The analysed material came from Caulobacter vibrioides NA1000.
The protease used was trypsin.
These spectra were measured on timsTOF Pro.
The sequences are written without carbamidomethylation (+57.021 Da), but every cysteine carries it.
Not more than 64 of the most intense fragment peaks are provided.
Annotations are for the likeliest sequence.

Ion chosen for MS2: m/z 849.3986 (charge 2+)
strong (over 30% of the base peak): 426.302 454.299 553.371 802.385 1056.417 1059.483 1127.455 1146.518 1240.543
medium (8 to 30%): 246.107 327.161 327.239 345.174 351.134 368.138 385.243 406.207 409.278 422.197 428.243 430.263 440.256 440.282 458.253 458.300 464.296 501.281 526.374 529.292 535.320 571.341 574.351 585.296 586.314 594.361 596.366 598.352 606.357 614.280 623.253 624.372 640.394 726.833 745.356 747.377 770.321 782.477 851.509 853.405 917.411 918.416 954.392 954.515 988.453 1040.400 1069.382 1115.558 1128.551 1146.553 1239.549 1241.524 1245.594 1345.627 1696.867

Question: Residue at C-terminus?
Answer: Arginine [R].

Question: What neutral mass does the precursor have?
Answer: The calculation (m/z − 1.00728) × 2 returns 1696.783 Da.

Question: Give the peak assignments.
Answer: 406.207 [y4], 623.253 [y6 +GC], 770.321 [y7 +F], 1056.417 [y10 +GDN], 1127.455 [y11 +A], 1240.543 [y12 +I], 726.833 [y14^2 +VL], 246.107 [b3 +SAS], 345.174 [b4 +V], 458.253 [b5 +L], 571.341 [b6 +I], 327.161 [b4-18], 440.256 [b5-18], 624.372 [b7-18], 1115.558 [b12-17], 430.263 [a5]

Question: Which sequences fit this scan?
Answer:
* SASVLIAGDNFGCGSSR - 99%

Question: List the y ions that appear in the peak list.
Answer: y4, y6, y7, y10, y11, y12 and y14.